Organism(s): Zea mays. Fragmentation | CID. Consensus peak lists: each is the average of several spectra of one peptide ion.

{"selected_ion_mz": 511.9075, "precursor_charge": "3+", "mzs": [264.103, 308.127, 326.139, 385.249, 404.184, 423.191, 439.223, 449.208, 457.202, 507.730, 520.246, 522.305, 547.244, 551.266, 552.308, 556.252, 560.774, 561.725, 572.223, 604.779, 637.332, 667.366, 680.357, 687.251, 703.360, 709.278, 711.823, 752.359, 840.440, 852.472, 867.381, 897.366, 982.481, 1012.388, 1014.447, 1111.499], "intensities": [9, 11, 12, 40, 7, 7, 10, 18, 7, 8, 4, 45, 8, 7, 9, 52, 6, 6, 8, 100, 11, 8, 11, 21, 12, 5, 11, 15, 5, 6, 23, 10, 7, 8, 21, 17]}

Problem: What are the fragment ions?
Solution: 385.249 (y(3) +PLR), 522.305 (y(4) +H), 637.332 (y(5) +D), 752.359 (y(6) +D), 867.381 (y(7) +D), 1014.447 (y(8) +F), 507.730 (y(8)++), 1111.499 (y(9) +P), 556.252 (y(9)++), 604.779 (y(10)++ +P), 449.208 (y(11)+++ +H), 326.139 (b(3) +STH), 423.191 (b(4) +P), 520.246 (b(5) +P), 897.366 (b(8) +FDD), 1012.388 (b(9) +D), 547.244 (y(9)-H2O++), 308.127 (b(3)-H2O), 457.202 (internal PPFD), 572.223 (internal PPFDD), 687.251 (internal PPFDDD)

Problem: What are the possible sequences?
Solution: STHPPFDDDHPLR
Reliability: very high, 99%